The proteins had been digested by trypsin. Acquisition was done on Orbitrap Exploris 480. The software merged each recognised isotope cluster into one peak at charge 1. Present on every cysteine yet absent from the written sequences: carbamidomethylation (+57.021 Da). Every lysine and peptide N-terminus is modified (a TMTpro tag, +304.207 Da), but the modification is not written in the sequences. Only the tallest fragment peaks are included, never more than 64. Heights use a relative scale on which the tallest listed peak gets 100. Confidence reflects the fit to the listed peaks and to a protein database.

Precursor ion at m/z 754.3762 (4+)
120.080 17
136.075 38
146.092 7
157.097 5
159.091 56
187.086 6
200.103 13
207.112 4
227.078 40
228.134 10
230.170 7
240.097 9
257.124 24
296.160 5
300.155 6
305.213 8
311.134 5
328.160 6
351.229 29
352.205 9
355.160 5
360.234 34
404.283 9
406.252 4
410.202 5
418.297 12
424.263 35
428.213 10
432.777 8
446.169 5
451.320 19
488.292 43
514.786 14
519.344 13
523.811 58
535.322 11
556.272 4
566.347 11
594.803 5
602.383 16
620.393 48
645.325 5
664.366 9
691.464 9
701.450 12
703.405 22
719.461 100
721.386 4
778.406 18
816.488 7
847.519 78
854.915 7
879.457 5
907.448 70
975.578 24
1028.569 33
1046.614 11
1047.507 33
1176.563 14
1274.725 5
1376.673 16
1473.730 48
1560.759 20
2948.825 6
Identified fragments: {"y1+": 451.320, "y2+": 566.347, "y3+": 703.405, "y3++": 352.205, "y4+": 816.488, "y6+": 1028.569, "y6++": 514.786, "y7++": 594.803, "y8++": 645.325, "y9+": 1376.673, "y10+": 1473.730, "y11+": 1560.759, "b1+": 404.283, "b2+": 535.322, "b3+": 664.366, "b4+": 721.386, "b5+": 778.406, "b6+": 907.448, "b8-H2O+": 1176.563, "a6+": 879.457, "internal-PSTC": 446.169, "imm(F)": 120.080, "imm(W)": 159.091, "whole tag": 305.213}
Ranking:
- VMEGGEWTLFSPSTCPDLHDK (99%)
Elemental formula: C121[13C]14H206N28[15N]4O41S2
Calculated monoisotopic mass: 3013.4811 Da
Precursor mass error: -1.8 ppm
Cleavages seen: 16 of 20
Order not shown by the fragments: W7-F10, P16-D17